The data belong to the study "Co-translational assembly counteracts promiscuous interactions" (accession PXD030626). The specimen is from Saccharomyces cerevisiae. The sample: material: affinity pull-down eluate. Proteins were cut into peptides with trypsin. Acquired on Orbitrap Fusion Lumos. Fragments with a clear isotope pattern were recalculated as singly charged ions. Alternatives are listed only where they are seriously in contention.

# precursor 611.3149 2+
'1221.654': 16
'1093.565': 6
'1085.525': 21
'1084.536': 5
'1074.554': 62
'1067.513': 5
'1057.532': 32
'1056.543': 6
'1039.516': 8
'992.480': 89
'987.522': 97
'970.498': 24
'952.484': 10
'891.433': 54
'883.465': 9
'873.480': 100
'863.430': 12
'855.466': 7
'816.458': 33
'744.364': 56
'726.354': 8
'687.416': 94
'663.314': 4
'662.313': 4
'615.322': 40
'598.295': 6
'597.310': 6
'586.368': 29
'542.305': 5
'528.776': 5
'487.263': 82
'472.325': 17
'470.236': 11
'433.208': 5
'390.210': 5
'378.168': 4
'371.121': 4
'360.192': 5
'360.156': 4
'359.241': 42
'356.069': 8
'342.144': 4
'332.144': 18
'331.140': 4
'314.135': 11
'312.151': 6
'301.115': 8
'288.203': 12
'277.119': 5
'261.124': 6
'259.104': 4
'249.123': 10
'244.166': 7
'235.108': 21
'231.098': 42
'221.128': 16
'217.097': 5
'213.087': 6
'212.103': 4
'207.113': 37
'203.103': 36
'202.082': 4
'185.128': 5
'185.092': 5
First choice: FSNGETNIALR
Match confidence: 0.99
Competing matches: none close
Modifications: none
Theoretical neutral mass: 1220.6149 Da
Error: +0.2 ppm
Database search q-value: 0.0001
Protein match: Ribose-phosphate pyrophosphokinase 5 (PRS5, Q12265)
Protein positions: 37-47
Species: Saccharomyces cerevisiae
Neutral mass: 1220.615 Da
Fragment ions:
y2 288.203
y3 359.241
y4 472.325
y5 586.368
y6 687.416
y7 816.458
y8 873.480
y9 987.522
y10 1074.554
b2 235.108
y8-H2O 855.466
y9-NH3 970.498
y10-H2O 1056.543
y10-NH3 1057.532
y10-H2O^2+ 528.776
b2-H2O 217.097
b3-H2O 331.140
a2 207.113
IA internal 185.128
SN internal 202.082
ET-CO internal 203.103
ET-H2O internal 213.087
ET internal 231.098
SNG internal 259.104
NGE internal 301.115